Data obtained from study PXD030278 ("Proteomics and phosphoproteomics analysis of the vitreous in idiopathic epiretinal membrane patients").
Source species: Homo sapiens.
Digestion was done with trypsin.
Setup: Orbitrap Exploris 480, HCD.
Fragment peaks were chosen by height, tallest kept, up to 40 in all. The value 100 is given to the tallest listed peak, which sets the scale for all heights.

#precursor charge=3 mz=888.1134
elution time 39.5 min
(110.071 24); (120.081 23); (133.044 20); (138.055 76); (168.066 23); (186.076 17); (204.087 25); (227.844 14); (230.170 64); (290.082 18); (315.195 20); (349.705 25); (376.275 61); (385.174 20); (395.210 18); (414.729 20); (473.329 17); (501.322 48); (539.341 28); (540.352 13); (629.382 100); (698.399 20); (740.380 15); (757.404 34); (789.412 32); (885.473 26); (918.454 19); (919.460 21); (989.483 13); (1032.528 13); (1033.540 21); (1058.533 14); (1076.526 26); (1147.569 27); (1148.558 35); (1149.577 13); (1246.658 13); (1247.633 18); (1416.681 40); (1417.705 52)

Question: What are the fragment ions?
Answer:
629.382  b4
230.170  tag ion
376.275  y1
501.322  b3
1416.681  y9
757.404  y3
789.412  b5
539.341  y2
1147.569  b9
1076.526  b8
885.473  y4
120.081  imm. F
919.460  b6 iso1
385.174  internal PSAE
133.044  imm. C(cam)
918.454  b6
290.082  internal C(cam)E
473.329  a3
740.380  y3-NH3
1058.533  b8-H2O
989.483  b7
1032.528  y5

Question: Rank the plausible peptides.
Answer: (tmt)-GTLQC(cam)EASAVPSAEFQW(diox)YK(tmt)
Reliability: 90%

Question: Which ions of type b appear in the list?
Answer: b3, b4, b5, b6, b7, b8 and b9.

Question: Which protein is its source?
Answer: Neurotrimin (NTM, Q9P121), residues 239 to 257.

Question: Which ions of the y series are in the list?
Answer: y1, y2, y3, y4, y5 and y9.

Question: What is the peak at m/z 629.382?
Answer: The ion b4 gives the peak at m/z 629.382; it corresponds to the first 4 residues (GTLQ), charge 1+.